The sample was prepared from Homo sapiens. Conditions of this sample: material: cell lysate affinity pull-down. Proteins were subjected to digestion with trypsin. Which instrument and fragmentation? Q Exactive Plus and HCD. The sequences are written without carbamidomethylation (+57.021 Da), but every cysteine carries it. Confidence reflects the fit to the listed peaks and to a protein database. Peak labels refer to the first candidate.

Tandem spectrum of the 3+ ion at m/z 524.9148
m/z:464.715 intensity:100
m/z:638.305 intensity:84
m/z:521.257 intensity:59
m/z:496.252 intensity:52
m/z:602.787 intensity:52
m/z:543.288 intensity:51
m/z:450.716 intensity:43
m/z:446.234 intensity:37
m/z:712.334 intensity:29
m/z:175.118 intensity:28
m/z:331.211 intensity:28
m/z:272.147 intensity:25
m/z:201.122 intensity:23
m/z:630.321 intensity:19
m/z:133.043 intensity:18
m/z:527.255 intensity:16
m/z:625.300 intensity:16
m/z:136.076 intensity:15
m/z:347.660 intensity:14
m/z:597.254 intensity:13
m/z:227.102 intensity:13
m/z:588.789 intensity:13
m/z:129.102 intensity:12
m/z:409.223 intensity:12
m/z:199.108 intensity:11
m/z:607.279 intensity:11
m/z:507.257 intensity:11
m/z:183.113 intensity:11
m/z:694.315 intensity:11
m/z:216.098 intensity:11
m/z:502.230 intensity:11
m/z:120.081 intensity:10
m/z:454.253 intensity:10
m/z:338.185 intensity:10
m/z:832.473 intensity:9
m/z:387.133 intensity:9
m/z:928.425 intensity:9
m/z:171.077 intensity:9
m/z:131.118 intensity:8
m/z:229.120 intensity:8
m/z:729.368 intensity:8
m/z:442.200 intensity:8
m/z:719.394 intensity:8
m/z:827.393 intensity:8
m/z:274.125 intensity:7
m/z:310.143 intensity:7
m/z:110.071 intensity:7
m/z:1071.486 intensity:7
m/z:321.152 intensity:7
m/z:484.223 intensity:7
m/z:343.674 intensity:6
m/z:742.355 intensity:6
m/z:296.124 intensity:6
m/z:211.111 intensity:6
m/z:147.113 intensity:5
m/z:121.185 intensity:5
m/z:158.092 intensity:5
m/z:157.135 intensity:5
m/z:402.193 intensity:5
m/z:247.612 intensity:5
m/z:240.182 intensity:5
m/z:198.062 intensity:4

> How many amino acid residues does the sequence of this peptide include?
It has 14 residues.

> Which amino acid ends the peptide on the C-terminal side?
R, arginine.

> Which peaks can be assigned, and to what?
y1 +R: 175.118
y3 +GV: 331.211
y4 +N(+0.98): 446.234
y5 +P: 543.288
y5 2+: 272.147
y6 +S: 630.321
y10: 1071.486
b2 +EV: 229.120
b4 +LC: 502.230
y1-NH3: 158.092
y8-H2O: 827.393
y10-H2O 2+: 527.255
b2-H2O: 211.111
b4-H2O: 484.223
a2: 201.122
internal-CPE: 387.133
immonium C(cam): 133.043

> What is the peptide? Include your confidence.
1) EVLCPESQSPN(+0.98)GVR (confidence 98%)

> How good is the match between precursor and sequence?
That is an error of -1.5 ppm, since the calculated m/z is 524.9156.

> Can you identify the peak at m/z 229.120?
The peak at m/z 229.120 is assigned to b2, which represents the first 2 residues (EV), charge 1+.

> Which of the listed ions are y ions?
y1, y3, y4, y5, y6 and y10.

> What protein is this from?
Ribosomal RNA processing protein 1 homolog B (RRP1B, Q14684), residues 152 to 165.